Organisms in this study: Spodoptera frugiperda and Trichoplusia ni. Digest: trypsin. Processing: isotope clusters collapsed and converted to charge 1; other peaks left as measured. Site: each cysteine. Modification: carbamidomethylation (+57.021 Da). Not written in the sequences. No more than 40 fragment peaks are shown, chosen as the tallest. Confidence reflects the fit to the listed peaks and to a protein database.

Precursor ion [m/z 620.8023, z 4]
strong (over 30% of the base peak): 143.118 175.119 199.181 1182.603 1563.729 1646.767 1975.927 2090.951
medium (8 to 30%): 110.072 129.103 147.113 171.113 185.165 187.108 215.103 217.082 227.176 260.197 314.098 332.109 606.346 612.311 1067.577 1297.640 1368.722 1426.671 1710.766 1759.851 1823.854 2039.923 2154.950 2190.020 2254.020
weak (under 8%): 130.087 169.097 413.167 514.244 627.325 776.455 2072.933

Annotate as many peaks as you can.
110.072 is imm(H); 175.119 is y1; 187.108 is int(VD-CO); 199.181 is a2; 215.103 is int(VD); 217.082 is int(SE); 227.176 is b2; 314.098 is int(DSE-H2O); 332.109 is int(DSE); 612.311 is y5; 1067.577 is y8; 1182.603 is y9; 1297.640 is y10; 1426.671 is y11; 1563.729 is y12; 1646.767 is y13-CH4SO; 1710.766 is y13; 1759.851 is y14-CH4SO; 1823.854 is y14; 1975.927 is y16-CH4SO; 2039.923 is y16; 2090.951 is y17-CH4SO; 2154.950 is y17; 2190.020 is y18-CH4SO; 2254.020 is y18

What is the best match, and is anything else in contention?
IIVDSEIM[Oxidation]HEDDRLWPQPDR [confident]